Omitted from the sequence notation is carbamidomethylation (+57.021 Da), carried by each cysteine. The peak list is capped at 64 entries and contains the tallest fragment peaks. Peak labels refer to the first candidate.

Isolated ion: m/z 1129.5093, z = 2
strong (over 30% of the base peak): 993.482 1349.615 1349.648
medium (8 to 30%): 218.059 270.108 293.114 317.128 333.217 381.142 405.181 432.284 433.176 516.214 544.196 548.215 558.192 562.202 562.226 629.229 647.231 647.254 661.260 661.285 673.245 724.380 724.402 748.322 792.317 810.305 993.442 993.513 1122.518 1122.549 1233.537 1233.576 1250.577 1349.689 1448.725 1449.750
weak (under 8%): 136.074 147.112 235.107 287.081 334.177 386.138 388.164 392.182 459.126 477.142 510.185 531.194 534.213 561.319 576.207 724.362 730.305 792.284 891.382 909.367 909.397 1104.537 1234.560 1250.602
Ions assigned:
147.112,y1
333.217,y3
432.284,y4
561.319,y5
724.380,y6
993.482,y9
1122.518,y10
1250.602,y11
1349.648,y12
1448.725,y13
477.142,b5
576.207,b6
647.254,b7
810.305,b8
909.367,b9
1104.537,y10-H2O
1233.576,y11-NH3
459.126,b5-H2O
558.192,b6-H2O
629.229,b7-H2O
792.284,b8-H2O
891.382,b9-H2O
548.215,a6
218.059,int CG
235.107,int AY
270.108,int PGD
293.114,int YE
317.128,int CGV
334.177,int VAY
388.164,int CGVA
392.182,int YEV
661.285,int PGDYEV
136.074,imm Y
Candidate: DGSCGVAYVVQEPGDYEVSVK - near certain
Modified residues: only the fixed ones; Monoisotopic mass: 2257.0209 Da; Matched intensity: 57%; Protein match: Filamin-A (FLNA, P21333); Order not fixed by the main ion series: D1-G5, P13-D15, S19-V20

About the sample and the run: Source species: Homo sapiens. The sample: material: induced pluripotent stem cells; strain: 32R1-P32. Proteolysis: trypsin. The mass spectrometer used for acquisition was TripleTOF 5600.